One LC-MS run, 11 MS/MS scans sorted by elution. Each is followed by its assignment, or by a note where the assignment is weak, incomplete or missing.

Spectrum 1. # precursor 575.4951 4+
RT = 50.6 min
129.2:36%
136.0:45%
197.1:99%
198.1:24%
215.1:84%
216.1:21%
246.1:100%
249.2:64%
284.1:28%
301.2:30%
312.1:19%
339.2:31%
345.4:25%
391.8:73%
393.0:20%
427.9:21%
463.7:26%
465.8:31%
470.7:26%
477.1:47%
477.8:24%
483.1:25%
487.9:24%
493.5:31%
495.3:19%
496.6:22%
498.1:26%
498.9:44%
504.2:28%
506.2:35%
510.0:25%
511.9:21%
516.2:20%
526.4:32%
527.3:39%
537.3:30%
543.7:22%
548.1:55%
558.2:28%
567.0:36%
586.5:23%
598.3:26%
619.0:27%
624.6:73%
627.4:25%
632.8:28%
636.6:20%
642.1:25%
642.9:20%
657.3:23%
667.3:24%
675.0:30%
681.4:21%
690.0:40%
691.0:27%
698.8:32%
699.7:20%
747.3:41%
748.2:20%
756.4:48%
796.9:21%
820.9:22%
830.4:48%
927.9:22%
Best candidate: EINGEFDNSS(+79.97)DNDKRHDAR (moderate, 80%); alternatively EINGEFDNS(+79.97)SDNDKRHDAR (very low, 20%)
The doubt is over which residue is modified.
Organism: Saccharomyces cerevisiae
Fragment ions, assuming the first: [(215.1, "a2+"), (246.1, "y2+"), (391.8, "y6++"), (498.1, "y4+"), (498.9, "y12+++"), (537.3, "y13+++"), (598.3, "y10-H3PO4++")]

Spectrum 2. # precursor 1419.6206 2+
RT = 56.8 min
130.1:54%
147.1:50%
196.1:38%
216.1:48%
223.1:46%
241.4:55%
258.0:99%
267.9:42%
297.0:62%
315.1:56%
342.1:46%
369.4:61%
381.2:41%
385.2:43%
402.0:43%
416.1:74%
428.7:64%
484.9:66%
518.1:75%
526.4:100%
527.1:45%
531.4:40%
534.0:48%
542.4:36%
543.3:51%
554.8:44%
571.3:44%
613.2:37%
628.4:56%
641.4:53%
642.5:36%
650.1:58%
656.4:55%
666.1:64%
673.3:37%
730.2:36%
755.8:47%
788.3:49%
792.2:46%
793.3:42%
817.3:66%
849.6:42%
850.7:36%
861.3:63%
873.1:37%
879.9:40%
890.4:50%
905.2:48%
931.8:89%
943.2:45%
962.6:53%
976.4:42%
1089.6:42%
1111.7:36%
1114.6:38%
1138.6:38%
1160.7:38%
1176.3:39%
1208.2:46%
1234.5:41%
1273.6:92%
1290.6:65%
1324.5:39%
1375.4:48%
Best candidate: SLNTSGISNSSGTNNNNSNNNNDNEQK (high, 90%)
Theoretical neutral mass: 2837.2044 Da | Intensity explained: 16% | Cleavages seen: 8 of 26 | Organism: Saccharomyces cerevisiae
Fragment ions: [(147.1, "y1+"), (297.0, "b3-H2O+"), (315.1, "b3+"), (416.1, "b4+"), (518.1, "y4+"), (673.3, "b7+"), (861.3, "y7+"), (1176.3, "y10+"), (1290.6, "y11+")]

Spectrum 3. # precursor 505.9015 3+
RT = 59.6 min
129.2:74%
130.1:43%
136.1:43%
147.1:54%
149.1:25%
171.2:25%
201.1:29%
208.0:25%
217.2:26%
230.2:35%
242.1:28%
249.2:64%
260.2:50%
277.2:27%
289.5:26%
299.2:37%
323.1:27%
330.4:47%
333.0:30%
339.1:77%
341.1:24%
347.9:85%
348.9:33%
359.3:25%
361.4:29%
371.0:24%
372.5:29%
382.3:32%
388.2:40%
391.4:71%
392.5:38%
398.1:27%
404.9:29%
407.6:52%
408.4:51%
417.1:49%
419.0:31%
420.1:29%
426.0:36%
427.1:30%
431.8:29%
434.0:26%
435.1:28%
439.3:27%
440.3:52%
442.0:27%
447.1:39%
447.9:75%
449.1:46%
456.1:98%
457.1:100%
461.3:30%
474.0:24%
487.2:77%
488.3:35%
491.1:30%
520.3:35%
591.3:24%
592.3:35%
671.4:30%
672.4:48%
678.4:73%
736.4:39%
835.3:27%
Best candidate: KTQESS(+79.97)PSAEMIK (low, 50%); alternatively KTQES(+79.97)SPSAEMIK (low, 45%)
The doubt is over which residue is modified.
Organism: Saccharomyces cerevisiae
Fragment ions, assuming the first: [(129.2, "y1-H2O+"), (147.1, "y1+"), (230.2, "b2+"), (260.2, "y2+"), (341.1, "b3-NH3+"), (371.0, "b7-H3PO4++ or b6++"), (388.2, "y7++"), (391.4, "y3+"), (487.2, "b4+"), (520.3, "y4+"), (591.3, "y5+"), (678.4, "y6+")]

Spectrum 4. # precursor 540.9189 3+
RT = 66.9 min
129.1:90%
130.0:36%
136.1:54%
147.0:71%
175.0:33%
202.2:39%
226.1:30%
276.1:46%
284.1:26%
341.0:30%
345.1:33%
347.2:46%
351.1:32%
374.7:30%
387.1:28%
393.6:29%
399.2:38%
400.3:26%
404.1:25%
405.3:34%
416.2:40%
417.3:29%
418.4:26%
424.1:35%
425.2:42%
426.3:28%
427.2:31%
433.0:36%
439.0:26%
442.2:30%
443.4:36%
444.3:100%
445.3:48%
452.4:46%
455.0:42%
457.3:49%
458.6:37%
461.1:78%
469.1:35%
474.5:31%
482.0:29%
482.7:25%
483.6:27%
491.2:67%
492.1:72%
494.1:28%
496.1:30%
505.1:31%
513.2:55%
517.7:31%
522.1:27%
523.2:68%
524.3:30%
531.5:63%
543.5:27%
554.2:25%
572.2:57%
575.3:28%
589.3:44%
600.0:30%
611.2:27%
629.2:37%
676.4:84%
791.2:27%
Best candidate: KFS(+79.97)VSSNDSQNSLK (low, 55%); alternatively KFSVS(+79.97)SNDSQNSLK (very low, 25%); alternatively KFSVSS(+79.97)NDSQNSLK (very low, 15%)
The doubt is over which residue is modified.
Organism: Saccharomyces cerevisiae
Fragment ions, assuming the first: [(129.1, "y1-H2O+"), (147.0, "y1+"), (276.1, "b2+"), (347.2, "y3+"), (461.1, "y4+"), (589.3, "y5+"), (611.2, "b5-H2O+"), (629.2, "b5+"), (676.4, "y6+")]

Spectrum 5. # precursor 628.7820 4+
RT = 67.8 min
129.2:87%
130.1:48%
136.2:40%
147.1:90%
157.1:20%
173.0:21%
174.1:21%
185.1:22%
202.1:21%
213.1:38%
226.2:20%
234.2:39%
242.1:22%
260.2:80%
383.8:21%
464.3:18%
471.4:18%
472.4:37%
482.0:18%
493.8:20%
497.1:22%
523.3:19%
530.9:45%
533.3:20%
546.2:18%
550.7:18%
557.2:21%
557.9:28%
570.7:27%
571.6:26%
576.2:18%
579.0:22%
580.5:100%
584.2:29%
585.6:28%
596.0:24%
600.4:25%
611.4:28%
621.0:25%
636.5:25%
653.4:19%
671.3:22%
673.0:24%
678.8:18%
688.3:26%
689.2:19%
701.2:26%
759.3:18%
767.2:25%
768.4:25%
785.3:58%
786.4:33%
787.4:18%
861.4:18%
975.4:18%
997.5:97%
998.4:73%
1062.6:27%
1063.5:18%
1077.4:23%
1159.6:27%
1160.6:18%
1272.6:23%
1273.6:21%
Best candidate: NSLS(+79.97)SDNLSNKPVSSDVSHDDSK (very low, 35%); alternatively NSLSSDNLS(+79.97)NKPVSSDVSHDDSK (very low, 20%); alternatively NSLSS(+79.97)DNLSNKPVSSDVSHDDSK (very low, 20%); alternatively NSLSSDNLSNKPVS(+79.97)SDVSHDDSK (very low, 10%)
The doubt is over which residue is modified.
Organism: Saccharomyces cerevisiae
Fragment ions, assuming the first: [(129.2, "y1-H2O+"), (147.1, "y1+"), (174.1, "a2+"), (185.1, "b2-NH3+"), (202.1, "b2+"), (234.2, "y2+"), (464.3, "y4+"), (482.0, "b4+"), (584.2, "y5-NH3+"), (621.0, "b11++"), (671.3, "y6-NH3+"), (688.3, "y6+"), (701.2, "y13++"), (1272.6, "y12+"), (1273.6, "y12+ 13C")]

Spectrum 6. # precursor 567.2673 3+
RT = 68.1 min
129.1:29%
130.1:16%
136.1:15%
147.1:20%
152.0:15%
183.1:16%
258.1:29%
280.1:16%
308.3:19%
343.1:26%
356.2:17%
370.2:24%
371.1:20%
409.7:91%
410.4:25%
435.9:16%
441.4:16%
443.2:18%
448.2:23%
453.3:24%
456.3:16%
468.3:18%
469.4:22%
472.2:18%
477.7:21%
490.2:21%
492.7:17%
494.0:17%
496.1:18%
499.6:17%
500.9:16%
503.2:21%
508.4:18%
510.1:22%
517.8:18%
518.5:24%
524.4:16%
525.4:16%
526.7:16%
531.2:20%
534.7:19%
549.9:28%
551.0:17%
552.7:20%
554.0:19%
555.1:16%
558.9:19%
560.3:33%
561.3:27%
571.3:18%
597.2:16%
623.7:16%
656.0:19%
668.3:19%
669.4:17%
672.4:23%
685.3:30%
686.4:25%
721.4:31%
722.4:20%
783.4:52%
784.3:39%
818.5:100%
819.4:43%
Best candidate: KTNS(+79.97)TGNVPC(+57.02)LTAEK (low, 45%); alternatively KT(+79.97)NSTGNVPC(+57.02)LTAEK (low, 40%); alternatively KTNST(+79.97)GNVPC(+57.02)LTAEK (very low, 15%)
The doubt is over which residue is modified.
Organism: Saccharomyces cerevisiae
Fragment ions, assuming the first: [(129.1, "y1-H2O+"), (147.1, "y1+"), (409.7, "y7++"), (448.2, "y4+"), (490.2, "b9++"), (534.7, "precursor-H3PO4+++"), (571.3, "b6-H3PO4+"), (685.3, "b7-H3PO4+"), (721.4, "y6+"), (783.4, "b7+"), (818.5, "y7+"), (819.4, "y7+ 13C")]

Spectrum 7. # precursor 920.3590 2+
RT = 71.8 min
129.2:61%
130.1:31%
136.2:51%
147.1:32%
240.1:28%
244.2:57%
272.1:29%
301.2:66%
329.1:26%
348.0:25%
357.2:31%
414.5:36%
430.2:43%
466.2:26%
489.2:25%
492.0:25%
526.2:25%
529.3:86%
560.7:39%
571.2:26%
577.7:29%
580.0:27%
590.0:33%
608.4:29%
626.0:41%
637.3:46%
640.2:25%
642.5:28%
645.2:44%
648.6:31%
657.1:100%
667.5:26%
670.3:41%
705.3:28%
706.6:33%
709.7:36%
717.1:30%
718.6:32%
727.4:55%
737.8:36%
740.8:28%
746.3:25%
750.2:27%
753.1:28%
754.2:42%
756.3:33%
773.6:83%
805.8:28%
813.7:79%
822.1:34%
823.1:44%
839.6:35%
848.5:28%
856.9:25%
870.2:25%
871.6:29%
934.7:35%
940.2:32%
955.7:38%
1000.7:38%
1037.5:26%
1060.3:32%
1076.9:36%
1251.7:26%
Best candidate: SS(+79.97)DSS(+79.97)SEDEVKVEGPK (very low, 25%); alternatively S(+79.97)SDSS(+79.97)SEDEVKVEGPK (very low, 20%); alternatively S(+79.97)SDS(+79.97)SSEDEVKVEGPK (very low, 20%); alternatively SS(+79.97)DS(+79.97)SSEDEVKVEGPK (very low, 20%)
The doubt is over which residue is modified.
Organism: Saccharomyces cerevisiae
Fragment ions, assuming the first: [(129.2, "y1-H2O+"), (147.1, "y1+"), (244.2, "y2+"), (272.1, "b3-H3PO4+"), (301.2, "y3+"), (430.2, "y4+"), (492.0, "y9-H2O++"), (526.2, "b5-H3PO4+"), (529.3, "y5+"), (750.2, "b14-H3PO4++"), (756.3, "y7+"), (822.1, "b7-H2O+"), (871.6, "precursor-H3PO4++"), (1000.7, "y9+")]

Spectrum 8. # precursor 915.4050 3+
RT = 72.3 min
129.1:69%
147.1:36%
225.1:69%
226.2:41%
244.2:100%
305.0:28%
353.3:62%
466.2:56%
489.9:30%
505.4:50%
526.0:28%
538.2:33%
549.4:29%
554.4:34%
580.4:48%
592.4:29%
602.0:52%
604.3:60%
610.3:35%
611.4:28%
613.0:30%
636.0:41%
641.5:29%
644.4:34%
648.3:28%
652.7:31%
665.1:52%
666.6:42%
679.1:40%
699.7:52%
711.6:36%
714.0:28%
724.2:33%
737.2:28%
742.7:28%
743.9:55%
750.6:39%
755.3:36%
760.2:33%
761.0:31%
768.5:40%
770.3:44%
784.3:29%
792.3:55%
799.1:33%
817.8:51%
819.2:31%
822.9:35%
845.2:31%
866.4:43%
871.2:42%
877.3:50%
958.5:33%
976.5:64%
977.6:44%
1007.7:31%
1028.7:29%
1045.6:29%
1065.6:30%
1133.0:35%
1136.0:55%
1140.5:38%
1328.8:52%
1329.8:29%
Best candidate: HSQLASTSHTTS(+79.97)PSVS(+79.97)PSISSSSSPK (low, 45%); alternatively HSQLASTSHTTS(+79.97)PS(+79.97)VSPSISSSSSPK (very low, 10%); alternatively HSQLASTSHTT(+79.97)SPSVS(+79.97)PSISSSSSPK (very low, 5%)
The doubt is over which residue is modified.
Fragment ions, assuming the first: [(129.1, "y1-H2O+"), (147.1, "y1+"), (225.1, "b2+"), (244.2, "y2+"), (353.3, "b3+"), (466.2, "b4+"), (505.4, "y5+"), (526.0, "b10++"), (592.4, "y6+"), (641.5, "y19-H3PO4+++"), (714.0, "y14++"), (742.7, "b14-H2O++"), (976.5, "y10+"), (977.6, "y10+ 13C"), (1045.6, "y11-H3PO4+")]

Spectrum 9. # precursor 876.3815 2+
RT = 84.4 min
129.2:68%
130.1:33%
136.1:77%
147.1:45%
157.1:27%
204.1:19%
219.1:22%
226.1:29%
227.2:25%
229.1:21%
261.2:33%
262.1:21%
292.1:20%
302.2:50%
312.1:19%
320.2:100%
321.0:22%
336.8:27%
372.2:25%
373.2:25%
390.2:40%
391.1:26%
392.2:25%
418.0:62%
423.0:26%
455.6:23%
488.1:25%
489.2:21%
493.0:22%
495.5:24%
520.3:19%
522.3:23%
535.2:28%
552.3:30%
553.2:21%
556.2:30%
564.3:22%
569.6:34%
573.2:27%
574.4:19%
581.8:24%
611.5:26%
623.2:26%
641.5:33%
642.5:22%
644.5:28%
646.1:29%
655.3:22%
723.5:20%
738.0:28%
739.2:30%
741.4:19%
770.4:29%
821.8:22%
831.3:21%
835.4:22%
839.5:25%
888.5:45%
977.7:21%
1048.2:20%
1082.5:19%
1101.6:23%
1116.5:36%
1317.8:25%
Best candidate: SS(+79.97)YAFNNGNGATNLNK (low, 60%); alternatively S(+79.97)SYAFNNGNGATNLNK (very low, 35%)
The doubt is over which residue is modified.
Organism: Saccharomyces cerevisiae
Fragment ions, assuming the first: [(129.2, "y1-H2O+"), (136.1, "Imm-Y"), (147.1, "y1+"), (157.1, "b2-H3PO4+"), (261.2, "y2+"), (320.2, "b3-H3PO4+"), (390.2, "a3+"), (418.0, "b3+"), (488.1, "y4+"), (489.2, "b4+"), (888.5, "y9+"), (1116.5, "y11+")]

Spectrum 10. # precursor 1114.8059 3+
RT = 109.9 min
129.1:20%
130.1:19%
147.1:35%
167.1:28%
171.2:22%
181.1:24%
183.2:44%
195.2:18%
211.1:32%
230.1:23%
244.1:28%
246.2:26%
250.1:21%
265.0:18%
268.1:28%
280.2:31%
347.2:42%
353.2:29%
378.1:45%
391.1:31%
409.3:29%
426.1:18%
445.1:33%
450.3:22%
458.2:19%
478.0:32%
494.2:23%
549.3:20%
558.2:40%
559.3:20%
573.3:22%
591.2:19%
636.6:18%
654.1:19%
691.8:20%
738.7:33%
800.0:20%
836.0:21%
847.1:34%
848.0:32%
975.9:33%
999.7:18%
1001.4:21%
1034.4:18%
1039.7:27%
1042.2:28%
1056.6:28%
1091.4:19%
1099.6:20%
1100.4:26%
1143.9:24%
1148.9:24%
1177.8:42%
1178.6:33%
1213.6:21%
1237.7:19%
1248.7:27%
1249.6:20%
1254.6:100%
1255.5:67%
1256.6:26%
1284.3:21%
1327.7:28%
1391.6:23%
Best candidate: LPS(+79.97)PTLSAAAGVDDC(+57.02)DGEDHPTC(+57.02)QNC(+57.02)FTVK (very high, 98%)
Theoretical neutral mass: 3341.3676 Da | Intensity explained: 46% | Cleavages seen: 17 of 29 | Organism: Saccharomyces cerevisiae
Fragment ions: [(129.1, "y1-H2O+"), (147.1, "y1+"), (183.2, "a2+"), (211.1, "b2+"), (246.2, "y2+"), (280.2, "b3-H3PO4+"), (347.2, "y3+"), (378.1, "b3+"), (494.2, "y4+"), (558.2, "b5-H2O+"), (559.3, "b5-H2O+ 13C"), (573.3, "b12++"), (847.1, "y14++"), (1042.2, "y17++"), (1099.6, "y18++"), (1143.9, "b22++"), (1148.9, "y19++"), (1177.8, "y20++"), (1248.7, "y22++"), (1254.6, "y10+"), (1255.5, "y10+ 13C"), (1284.3, "y23++"), (1327.7, "y24++"), (1391.6, "y11+")]

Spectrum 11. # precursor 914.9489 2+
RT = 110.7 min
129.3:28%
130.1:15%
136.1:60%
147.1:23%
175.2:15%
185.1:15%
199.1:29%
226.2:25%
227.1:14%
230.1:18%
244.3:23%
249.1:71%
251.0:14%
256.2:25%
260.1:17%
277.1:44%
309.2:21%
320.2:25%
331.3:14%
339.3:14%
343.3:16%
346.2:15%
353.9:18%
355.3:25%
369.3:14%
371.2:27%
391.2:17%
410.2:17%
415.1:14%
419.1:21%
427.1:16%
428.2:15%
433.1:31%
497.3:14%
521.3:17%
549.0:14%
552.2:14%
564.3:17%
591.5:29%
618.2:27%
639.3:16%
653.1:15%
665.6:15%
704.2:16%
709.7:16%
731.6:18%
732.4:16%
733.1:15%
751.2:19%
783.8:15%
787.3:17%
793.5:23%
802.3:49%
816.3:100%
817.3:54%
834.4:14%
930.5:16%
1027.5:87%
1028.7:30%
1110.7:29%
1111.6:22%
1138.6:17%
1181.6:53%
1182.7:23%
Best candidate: IYSSVAT(+79.97)PQALNDELK (high, 85%); alternatively IYS(+79.97)SVATPQALNDELK (very low, 5%); alternatively IYSS(+79.97)VATPQALNDELK (very low, 5%)
The doubt is over which residue is modified.
Theoretical neutral mass: 1827.8656 Da | Intensity explained: 36% | Cleavages seen: 6 of 15 | Organism: Saccharomyces cerevisiae
Fragment ions, assuming the first: [(136.1, "Imm-Y"), (147.1, "y1+"), (249.1, "a2+"), (260.1, "y2+"), (277.1, "b2+"), (346.2, "b3-H2O+"), (371.2, "y3-H2O+"), (433.1, "b4-H2O+"), (618.2, "y5+"), (802.3, "b7+"), (930.5, "y8+"), (1027.5, "y9+"), (1028.7, "y9+ 13C"), (1181.6, "y11-H3PO4+"), (1182.7, "y11-H3PO4+ 13C")]

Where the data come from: Source species: Saccharomyces cerevisiae. The study examines how the TORC1 regulators Ait1, Gcn2 and SEAC/GATOR tune TORC1 signalling in budding yeast as cells shift from glutamine to proline medium and then to complete nitrogen starvation. Phosphoproteomics, with total protein measured from the enrichment flow-through, is compared across mutant strains and nitrogen conditions. The proteins had been digested by trypsin. For these measurements the instrument was Orbitrap Fusion Lumos. Expect fragment mass errors of up to 0.5 m/z.